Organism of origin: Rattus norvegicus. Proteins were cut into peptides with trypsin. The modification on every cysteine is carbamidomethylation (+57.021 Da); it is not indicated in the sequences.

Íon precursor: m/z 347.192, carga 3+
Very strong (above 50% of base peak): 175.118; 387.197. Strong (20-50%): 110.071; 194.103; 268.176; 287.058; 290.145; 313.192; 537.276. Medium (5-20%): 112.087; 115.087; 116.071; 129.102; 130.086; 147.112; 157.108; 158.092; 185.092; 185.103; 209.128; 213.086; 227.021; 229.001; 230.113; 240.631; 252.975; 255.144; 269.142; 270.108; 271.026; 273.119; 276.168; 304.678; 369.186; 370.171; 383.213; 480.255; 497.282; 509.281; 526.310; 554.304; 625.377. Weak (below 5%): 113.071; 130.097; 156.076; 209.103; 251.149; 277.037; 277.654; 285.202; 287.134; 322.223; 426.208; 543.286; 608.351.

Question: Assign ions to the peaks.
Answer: y1 = 175.12; y3 = 387.20; b5-17 = 537.28; y3^2 = 194.10; y2 = 290.15; b2-17 = 268.18; b5 = 554.30; internal PD = 213.09; b4-17 = 480.26; y3-17 = 370.17; y1-17 = 158.09; immonium R-17 = 112.09; internal PD-28 = 185.09; y2-17 = 273.12; a5 = 526.31; b4-17^2 = 240.63; b4 = 497.28; y3-18 = 369.19; internal PDG = 270.11; y1-18 = 157.11; b5-17^2 = 269.14; b2 = 285.20; internal RPDG = 426.21; y5 = 543.29; b5^2 = 277.65

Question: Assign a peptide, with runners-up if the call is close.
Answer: KRPDGVPDR
How sure: confident

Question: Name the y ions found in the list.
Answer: y1, y2, y3 and y5.